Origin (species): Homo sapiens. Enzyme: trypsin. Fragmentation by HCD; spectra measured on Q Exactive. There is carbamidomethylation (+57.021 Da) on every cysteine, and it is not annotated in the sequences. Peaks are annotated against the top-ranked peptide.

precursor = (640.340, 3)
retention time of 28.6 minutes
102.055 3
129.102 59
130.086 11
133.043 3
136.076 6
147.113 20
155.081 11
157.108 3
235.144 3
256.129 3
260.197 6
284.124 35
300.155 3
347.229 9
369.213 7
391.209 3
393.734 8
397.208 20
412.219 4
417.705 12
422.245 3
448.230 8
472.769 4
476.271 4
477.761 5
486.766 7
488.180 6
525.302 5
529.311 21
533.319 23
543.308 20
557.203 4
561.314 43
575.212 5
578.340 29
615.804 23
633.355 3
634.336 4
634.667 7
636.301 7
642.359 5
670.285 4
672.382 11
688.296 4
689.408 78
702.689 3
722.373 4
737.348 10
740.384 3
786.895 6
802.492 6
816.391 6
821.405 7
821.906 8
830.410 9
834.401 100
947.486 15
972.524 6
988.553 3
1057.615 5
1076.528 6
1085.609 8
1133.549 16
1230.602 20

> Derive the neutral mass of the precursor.
1917.998 Da, obtained as 3 × (m/z − 1.00728).

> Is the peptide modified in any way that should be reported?
No, there is none to report.

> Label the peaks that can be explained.
- 102.055: imm E
- 129.102: y1-H2O+
- 130.086: y1-NH3+
- 133.043: imm C(cam)
- 136.076: imm Y
- 147.113: y1+
- 155.081: internal PG
- 260.197: y2+
- 284.124: internal PGE
- 300.155: internal GEL
- 347.229: y3+
- 391.209: b3+
- 393.734: b7++
- 397.208: internal PGEL
- 412.219: internal KPGE
- 417.705: y7++
- 422.245: b8++
- 448.230: b4+
- 476.271: y4+
- 477.761: b9-H2O++
- 486.766: b9++
- 488.180: internal PTCE
- 533.319: a5+
- 543.308: b10++
- 561.314: b5+
- 575.212: internal PTCES
- 615.804: y11++
- 633.355: b12-H2O++
- 634.336: prec-H2O+++
- 634.667: prec-NH3+++
- 636.301: y5+
- 642.359: b12++
- 672.382: b6-NH3+
- 688.296: internal PTCESL
- 689.408: b6+
- 722.373: b13++
- 737.348: y6+
- 786.895: b14++
- 816.391: y7-H2O+
- 821.405: b15-H2O++
- 821.906: b15-H2O++ M+1
- 830.410: b15++
- 834.401: y7+
- 947.486: y8+
- 972.524: b9+
- 1057.615: a10+
- 1076.528: y9+
- 1085.609: b10+
- 1133.549: y10+
- 1230.602: y11+

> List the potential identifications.
#1 RYAGLKPGELPTCESLK (0.99)

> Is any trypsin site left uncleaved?
Missed after R1; count 1.

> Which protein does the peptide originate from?
Phosphoglycerate mutase 2 (PGAM2, P15259), residues 141 to 157.